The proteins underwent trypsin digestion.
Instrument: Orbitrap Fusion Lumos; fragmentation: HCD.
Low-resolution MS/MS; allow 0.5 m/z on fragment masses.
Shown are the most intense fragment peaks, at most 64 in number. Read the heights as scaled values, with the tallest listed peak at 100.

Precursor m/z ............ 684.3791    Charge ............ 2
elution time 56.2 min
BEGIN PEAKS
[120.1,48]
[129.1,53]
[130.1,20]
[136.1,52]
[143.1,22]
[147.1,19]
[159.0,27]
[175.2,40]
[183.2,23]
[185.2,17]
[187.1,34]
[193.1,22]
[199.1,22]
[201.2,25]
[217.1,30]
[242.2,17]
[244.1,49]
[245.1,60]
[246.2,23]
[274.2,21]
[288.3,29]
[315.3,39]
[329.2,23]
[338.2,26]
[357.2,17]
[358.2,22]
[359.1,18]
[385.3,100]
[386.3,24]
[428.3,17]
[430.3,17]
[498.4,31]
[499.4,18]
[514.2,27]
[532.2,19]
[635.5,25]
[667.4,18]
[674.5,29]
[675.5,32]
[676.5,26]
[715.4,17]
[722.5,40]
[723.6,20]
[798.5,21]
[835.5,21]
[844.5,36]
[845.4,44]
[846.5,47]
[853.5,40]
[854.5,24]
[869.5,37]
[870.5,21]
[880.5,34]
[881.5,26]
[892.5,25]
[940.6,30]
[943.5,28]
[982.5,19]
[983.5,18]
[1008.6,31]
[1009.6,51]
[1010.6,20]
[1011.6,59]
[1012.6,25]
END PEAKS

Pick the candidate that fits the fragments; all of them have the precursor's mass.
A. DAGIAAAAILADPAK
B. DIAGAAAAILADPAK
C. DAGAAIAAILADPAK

Best fit: A

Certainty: near certain, 99%
Assignments: 129.1 y1-H2O, 147.1 y1, 159.0 a2, 187.1 b2, 201.2 y2-NH3, 244.1 b3, 315.3 y3, 329.2 a4, 357.2 b4, 428.3 b5, 430.3 y4, 675.5 parent-H2O++, 798.5 y8, 869.5 y9, 870.5 y9 isotope, 940.6 y10, 1011.6 y11, 1012.6 y11 isotope